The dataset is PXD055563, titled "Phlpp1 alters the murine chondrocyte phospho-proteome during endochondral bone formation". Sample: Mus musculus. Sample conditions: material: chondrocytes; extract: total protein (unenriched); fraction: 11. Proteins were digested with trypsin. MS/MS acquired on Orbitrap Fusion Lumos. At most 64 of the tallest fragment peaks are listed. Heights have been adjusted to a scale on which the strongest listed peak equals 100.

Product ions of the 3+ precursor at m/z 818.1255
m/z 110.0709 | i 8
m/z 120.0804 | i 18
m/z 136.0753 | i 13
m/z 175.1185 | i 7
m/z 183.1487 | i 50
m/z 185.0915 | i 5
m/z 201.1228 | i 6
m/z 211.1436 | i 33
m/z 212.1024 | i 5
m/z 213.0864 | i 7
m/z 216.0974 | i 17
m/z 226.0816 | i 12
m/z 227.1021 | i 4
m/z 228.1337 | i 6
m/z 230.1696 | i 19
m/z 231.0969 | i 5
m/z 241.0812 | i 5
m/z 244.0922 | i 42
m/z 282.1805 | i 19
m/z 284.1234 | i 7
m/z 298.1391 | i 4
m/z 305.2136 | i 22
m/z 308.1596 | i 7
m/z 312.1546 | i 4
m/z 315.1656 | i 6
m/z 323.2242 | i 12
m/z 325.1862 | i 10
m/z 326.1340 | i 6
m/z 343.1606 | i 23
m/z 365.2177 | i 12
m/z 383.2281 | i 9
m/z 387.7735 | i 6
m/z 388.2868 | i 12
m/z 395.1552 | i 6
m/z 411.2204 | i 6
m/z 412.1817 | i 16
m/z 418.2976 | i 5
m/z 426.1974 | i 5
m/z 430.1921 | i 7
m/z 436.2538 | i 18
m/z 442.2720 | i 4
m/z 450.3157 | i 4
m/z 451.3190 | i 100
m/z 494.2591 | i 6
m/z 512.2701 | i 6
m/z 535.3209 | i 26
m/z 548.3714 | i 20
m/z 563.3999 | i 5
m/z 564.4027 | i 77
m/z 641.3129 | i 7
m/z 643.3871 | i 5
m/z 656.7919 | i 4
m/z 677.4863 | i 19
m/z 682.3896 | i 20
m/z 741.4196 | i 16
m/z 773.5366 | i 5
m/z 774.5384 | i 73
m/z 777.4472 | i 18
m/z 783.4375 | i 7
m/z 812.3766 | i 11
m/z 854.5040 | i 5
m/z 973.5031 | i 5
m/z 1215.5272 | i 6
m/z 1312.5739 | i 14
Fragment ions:
183.1487 int PL-CO
201.1228 int SL
211.1436 int PL
212.1024 int NP
213.0864 int TE-H2O
216.0974 a2
226.0816 b2-H2O
228.1337 int LN
231.0969 int TE
244.0922 b2
282.1805 int PLA
305.2136 intact tag
315.1656 a3
325.1862 int LNP
326.1340 b3-NH3
343.1606 b3
383.2281 int PLAT
387.7735 y4++
412.1817 b4-H2O
430.1921 b4
451.3190 y1
512.2701 int PLATE
564.4027 y2
641.3129 int PLATEE
677.4863 y3
774.5384 y4
Peptide call: NEVSLNPLPLATEEGNPLLK(tmtpro) (confidence 0.90)
Modifications: a TMTpro tag on K20
Matched intensity: 62%
Bond coverage: 7 of 19
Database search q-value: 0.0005
Taxon: Mus musculus